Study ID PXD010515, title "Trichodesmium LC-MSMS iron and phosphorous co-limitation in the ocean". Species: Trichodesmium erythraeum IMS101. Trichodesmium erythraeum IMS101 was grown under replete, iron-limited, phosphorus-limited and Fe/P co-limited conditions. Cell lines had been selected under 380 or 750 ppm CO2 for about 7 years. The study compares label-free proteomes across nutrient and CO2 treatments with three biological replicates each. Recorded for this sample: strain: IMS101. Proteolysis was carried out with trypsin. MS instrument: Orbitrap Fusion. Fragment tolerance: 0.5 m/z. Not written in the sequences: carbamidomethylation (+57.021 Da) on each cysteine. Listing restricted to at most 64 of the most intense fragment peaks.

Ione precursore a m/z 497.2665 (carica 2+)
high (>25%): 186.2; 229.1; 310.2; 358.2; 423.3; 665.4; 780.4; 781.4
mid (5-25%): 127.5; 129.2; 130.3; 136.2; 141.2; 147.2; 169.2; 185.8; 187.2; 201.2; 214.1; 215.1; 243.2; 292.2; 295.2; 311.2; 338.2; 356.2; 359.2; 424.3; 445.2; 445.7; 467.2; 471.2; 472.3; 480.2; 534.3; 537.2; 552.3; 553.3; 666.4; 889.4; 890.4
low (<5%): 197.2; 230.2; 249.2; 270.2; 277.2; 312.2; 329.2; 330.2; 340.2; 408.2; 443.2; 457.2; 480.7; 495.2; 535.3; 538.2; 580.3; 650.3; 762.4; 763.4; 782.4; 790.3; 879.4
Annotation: 186.2 a2, 780.4 y6, 310.2 y2, 781.4 y6 iso1, 423.3 y3, 665.4 y5, 552.3 y4, 147.2 y1, 214.1 b2, 136.2 imm(Y), 424.3 y3 iso1, 292.2 y2-H2O, 329.2 b3, 879.4 y7, 762.4 y6-H2O, 197.2 b2-NH3
Peptide: NVDLELYK
How sure: high
Mods: none | Precursor mass error: +0.6 ppm | Backbone bonds with an ion: 7 of 7 | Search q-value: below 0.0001 | Protein match: Peptidase-like (Tery_1892, Q114C6) | Organism: Trichodesmium erythraeum | Stretches of unproven order: none